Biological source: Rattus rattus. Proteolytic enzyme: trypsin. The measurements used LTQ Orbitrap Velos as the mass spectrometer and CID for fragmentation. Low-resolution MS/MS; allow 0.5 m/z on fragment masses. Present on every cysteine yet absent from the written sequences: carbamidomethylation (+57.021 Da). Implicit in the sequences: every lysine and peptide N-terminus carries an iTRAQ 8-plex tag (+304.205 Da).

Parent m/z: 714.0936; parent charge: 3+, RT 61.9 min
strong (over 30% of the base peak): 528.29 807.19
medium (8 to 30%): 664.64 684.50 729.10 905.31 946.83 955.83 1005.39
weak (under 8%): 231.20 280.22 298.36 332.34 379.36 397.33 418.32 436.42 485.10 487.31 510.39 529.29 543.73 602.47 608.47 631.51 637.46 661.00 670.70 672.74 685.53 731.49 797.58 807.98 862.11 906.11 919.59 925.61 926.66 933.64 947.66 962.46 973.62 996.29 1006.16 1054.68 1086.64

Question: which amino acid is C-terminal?
Leucine or isoleucine, written L/I.

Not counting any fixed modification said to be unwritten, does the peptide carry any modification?
No, nothing to report.

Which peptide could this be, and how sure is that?
IALENQLEQLRPVTVL (near certain, 99%)

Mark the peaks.
528.29  y5
684.50  y6
797.58  y7
925.61  y8
1054.68  y9
418.32  b1
602.47  b3
973.62  b6
608.47  b8^2
729.10  b10^2
807.19  b11^2
905.31  b13^2
955.83  b14^2
1005.39  b15^2
946.83  b14-H2O^2
529.29  y5+i
685.53  y6+i
926.66  y8+i

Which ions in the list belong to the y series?
y5, y6, y7, y8 and y9.